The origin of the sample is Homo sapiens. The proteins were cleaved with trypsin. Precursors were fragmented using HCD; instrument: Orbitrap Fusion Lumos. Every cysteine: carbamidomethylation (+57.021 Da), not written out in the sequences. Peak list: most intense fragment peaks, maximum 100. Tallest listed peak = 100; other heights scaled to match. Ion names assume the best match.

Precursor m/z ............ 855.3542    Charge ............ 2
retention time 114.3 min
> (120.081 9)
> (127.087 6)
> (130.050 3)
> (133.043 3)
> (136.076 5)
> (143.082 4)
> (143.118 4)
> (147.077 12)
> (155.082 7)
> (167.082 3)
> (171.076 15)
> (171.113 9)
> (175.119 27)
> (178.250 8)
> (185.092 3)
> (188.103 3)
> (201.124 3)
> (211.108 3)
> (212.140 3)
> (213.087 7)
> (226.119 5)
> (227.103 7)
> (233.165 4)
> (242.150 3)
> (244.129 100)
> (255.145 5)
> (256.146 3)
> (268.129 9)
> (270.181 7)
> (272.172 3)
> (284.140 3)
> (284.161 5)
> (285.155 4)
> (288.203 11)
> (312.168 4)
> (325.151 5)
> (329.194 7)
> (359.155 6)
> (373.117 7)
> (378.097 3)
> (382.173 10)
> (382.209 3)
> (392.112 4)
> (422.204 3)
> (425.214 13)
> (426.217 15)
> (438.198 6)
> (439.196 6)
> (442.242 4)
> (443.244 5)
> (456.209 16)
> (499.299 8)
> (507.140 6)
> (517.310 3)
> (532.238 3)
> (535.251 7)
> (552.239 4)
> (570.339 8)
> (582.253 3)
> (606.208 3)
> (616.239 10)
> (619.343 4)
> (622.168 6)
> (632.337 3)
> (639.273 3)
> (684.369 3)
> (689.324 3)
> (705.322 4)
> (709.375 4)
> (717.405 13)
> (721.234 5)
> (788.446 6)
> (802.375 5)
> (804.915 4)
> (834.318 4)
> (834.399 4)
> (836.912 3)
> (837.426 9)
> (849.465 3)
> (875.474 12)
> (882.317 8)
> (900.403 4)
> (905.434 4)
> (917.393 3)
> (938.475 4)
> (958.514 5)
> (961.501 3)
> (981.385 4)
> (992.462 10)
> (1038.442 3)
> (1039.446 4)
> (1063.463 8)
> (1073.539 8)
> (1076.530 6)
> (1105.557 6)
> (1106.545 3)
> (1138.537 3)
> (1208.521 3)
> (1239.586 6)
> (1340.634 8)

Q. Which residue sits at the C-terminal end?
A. It is glutamine (Q).

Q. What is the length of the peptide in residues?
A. The peptide is 14 residues long.

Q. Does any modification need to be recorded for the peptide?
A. Yes. To report: oxidation on M5.

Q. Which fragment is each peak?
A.
mz,ion
120.081,F immonium
130.050,y1-NH3
133.043,C(cam) immonium
147.077,y1
226.119,y2-H2O
227.103,y2-NH3
233.165,a2
244.129,y2
359.155,y3
373.117,int. CPD
378.097,int. DDM[Oxidation]
392.112,int. DM[Oxidation]E
438.198,y4-H2O
456.209,y4
507.140,int. DDM[Oxidation]E
616.239,y5
882.317,b7
917.393,b8-CH4SO
981.385,b8

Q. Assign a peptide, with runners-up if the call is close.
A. {"FIDDM[Oxidation]EDVLCPDPQ": 0.99}

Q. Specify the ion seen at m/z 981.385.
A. The peak at m/z 981.385 is assigned to b8, which represents the first 8 residues (FIDDMEDV), charge 1+.